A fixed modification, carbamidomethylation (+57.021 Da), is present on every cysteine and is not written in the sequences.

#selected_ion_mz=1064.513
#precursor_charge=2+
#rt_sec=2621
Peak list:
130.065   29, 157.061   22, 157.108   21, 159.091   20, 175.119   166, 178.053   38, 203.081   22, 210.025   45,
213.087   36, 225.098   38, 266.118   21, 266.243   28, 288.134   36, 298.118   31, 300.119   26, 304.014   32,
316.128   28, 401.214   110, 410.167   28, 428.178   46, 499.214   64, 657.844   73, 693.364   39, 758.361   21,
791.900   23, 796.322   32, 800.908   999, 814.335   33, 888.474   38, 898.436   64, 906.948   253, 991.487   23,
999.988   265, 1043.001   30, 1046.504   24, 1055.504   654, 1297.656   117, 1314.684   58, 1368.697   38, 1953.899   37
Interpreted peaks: 175.119 -> y1 +R, 401.214 -> y3 +PE, 888.474 -> y7, 1314.684 -> y11, 657.844 -> y11++, 693.364 -> y12++ +A, 800.908 -> y14++ +SQ, 906.948 -> y16++ +PD, 999.988 -> y17++ +W, 316.128 -> b2 +EW, 814.335 -> b7, 1953.899 -> b17, 157.108 -> y1-H2O, 758.361 -> y6-NH3, 1297.656 -> y11-NH3, 1368.697 -> y12-NH3, 791.900 -> y14-H2O++, 898.436 -> y16-NH3++, 298.118 -> b2-H2O, 796.322 -> b7-H2O, 288.134 -> a2, 1055.504 -> p-H2O++, 213.087 -> int PD, 300.119 -> int PDS, 428.178 -> int PDSQ, 499.214 -> int PDSQA, 159.091 -> imm(W)
Rank 1: EWPDSQAPVTEIMSRPER, probability 90%
PTMs: none
Elemental formula: C91H142N26O31S
Cleavages seen: 8 of 17
Species: Homo sapiens
Residues whose order the peaks leave open: P3-D4, S5-Q6, P8-E11, I12-R15, P16-E17

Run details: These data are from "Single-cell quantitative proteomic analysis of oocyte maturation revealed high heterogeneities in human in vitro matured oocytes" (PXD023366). The sample derives from Homo sapiens. Recorded for this sample: material: oocyte (single cell); time: germinal vesicle stage; treatment: none (immature). Digestion: trypsin. The fragmentation method was HCD, and the measurements were made on Q Exactive HF.